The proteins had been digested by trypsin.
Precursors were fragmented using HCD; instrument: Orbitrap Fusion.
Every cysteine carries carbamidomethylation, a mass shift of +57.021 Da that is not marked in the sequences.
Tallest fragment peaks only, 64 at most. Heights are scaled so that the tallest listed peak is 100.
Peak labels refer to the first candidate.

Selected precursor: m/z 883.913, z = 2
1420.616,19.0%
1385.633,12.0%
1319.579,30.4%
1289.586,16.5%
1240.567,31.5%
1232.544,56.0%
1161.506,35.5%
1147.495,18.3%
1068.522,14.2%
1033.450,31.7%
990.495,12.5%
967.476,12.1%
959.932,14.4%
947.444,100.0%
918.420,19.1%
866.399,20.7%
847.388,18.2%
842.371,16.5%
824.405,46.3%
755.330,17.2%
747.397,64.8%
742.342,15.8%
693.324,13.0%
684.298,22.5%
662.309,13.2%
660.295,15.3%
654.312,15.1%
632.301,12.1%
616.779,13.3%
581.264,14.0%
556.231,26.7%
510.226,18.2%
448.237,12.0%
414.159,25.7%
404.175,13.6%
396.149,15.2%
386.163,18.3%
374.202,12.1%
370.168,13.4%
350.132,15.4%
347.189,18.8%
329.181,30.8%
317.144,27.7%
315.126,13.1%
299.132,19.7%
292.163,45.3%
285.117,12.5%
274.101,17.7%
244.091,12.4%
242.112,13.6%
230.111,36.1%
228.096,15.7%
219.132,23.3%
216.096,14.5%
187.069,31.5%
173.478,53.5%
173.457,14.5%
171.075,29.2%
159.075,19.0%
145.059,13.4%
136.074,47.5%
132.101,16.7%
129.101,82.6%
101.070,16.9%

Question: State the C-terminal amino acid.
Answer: Leucine or isoleucine, L/I.

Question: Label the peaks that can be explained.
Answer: immonium Q (101.070) | y1 (132.101) | immonium Y (136.074) | a2 (159.075) | b2 (187.069) | y2 (219.132) | internal-PSG (242.112) | internal-STQ-H2O (299.132) | internal-QAD (315.126) | internal-STQ (317.144) | y3-H2O (329.181) | y3 (347.189) | b3 (350.132) | internal-PSGQ (370.168) | internal-ADQA (386.163) | internal-STQS (404.175) | y4 (448.237) | internal-PSGQAD (556.231) | b11++ (581.264) | b12++ (616.779) | b13++ (660.295) | b6 (662.309) | b8 (847.388) | b9 (918.420) | b10 (1033.450) | b11 (1161.506) | b12 (1232.544) | y13 (1289.586) | b13 (1319.579) | b14 (1420.616)

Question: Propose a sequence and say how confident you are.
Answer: GEYKPSGQADQASTQSL (high)

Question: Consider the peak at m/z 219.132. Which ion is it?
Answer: m/z 219.132 corresponds to y2, i.e. the last 2 residues (SL), charge 1+.

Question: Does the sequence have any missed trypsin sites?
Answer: No missed sites.

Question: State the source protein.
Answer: Fructose-bisphosphate aldolase B (H4Q32_021293, A0ABQ8M3J7), residues 341 to 357.